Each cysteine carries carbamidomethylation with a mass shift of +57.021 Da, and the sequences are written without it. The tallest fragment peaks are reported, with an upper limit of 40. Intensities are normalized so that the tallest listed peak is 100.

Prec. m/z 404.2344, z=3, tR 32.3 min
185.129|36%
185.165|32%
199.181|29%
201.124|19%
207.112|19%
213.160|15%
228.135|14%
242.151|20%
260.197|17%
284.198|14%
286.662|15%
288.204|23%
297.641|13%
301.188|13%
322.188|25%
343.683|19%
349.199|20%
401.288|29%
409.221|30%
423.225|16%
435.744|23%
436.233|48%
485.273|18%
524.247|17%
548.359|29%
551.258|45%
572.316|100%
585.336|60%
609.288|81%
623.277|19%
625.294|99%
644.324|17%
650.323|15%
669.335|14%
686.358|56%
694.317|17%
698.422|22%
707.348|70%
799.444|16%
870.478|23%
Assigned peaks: 572.316 y5 | 286.662 y5++ | 686.358 y6 +N | 343.683 y6++ | 799.444 y7 +I | 870.478 y8 +A | 435.744 y8++ | 485.273 y9++ +V | 242.151 b3 +GAL | 669.335 y6-NH3 | 284.198 int. ALV
Call: GALVAINPGDRK
Est. probability: 0.90
PTMs: none | Molecular formula: C52H91N17O16 | Calculated mass: 1209.6830 Da | Mass error: -1.3 ppm | Matched intensity: 26% | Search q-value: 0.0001 | Source protein: Thiopurine S-methyltransferase (TPMT, P51580) | Taxon: Homo sapiens

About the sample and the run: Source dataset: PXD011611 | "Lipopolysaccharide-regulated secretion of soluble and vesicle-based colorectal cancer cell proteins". The sample was sourced from Homo sapiens. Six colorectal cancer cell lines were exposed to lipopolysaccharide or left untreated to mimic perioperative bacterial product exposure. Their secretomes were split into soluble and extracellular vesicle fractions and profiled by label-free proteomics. Conditioned medium collected after 18 h ± LPS, concentrated, ultracentrifuged into EV pellet and soluble fraction; SDS-PAGE, lanes cut in 3 slices, in-gel trypsin digestion; nanoLC C18 60 min gradient, Q Exactive top-10 HCD DDA. Recorded for this sample: health: colorectal cancer. Protein cleavage by trypsin. The instrument in this experiment was Q Exactive; ions were fragmented by HCD.